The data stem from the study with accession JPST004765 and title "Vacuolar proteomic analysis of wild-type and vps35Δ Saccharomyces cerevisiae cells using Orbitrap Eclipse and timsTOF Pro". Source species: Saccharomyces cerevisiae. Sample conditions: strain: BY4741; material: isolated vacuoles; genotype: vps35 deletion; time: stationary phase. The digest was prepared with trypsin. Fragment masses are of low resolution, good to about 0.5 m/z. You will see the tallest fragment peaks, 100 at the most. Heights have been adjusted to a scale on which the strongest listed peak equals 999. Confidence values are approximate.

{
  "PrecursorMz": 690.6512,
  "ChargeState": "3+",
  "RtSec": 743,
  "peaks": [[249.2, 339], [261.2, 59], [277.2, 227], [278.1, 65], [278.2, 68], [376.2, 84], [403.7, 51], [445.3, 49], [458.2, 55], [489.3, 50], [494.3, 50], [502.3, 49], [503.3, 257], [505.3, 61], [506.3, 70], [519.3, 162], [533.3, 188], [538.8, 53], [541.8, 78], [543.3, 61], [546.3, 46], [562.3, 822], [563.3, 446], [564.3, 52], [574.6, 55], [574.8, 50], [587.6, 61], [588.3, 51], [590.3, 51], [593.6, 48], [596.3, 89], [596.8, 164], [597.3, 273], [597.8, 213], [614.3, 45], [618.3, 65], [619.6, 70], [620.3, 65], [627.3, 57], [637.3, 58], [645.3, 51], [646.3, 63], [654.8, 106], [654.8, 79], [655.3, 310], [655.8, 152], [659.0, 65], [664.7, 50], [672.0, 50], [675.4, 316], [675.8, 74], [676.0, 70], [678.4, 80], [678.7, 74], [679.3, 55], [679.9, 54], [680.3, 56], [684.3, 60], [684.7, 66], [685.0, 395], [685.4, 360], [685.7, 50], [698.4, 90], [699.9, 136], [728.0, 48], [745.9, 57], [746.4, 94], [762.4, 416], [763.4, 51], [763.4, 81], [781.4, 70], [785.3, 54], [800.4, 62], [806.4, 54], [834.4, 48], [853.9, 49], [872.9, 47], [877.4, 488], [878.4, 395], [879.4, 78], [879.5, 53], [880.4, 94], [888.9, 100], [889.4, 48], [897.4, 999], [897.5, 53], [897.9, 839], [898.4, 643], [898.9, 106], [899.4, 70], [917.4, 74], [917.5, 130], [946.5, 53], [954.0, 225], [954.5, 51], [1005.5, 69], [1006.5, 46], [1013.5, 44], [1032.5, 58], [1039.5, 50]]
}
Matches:
1. YLSEK[Carbamidomethyl]SNWQDSIGEDGGK [0.70]
Neutral mass: 2068.932 Da
Peak labels: 249.2 is a(2), 261.2 is y(3), 277.2 is b(2), 376.2 is y(4), 503.3 is y(10)++, 505.3 is y(5), 533.3 is b(8)++, 562.3 is y(6), 596.3 is y(11)++, 597.3 is b(9)++, 654.8 is b(10)++, 675.4 is y(7), 678.4 is b(5), 685.0 is prec-H2O+++, 698.4 is b(11)++, 762.4 is y(8), 763.4 is y(8) M+1, 853.9 is y(15)++, 877.4 is y(9), 897.4 is y(16)++, 1005.5 is y(10), 1006.5 is y(10) M+1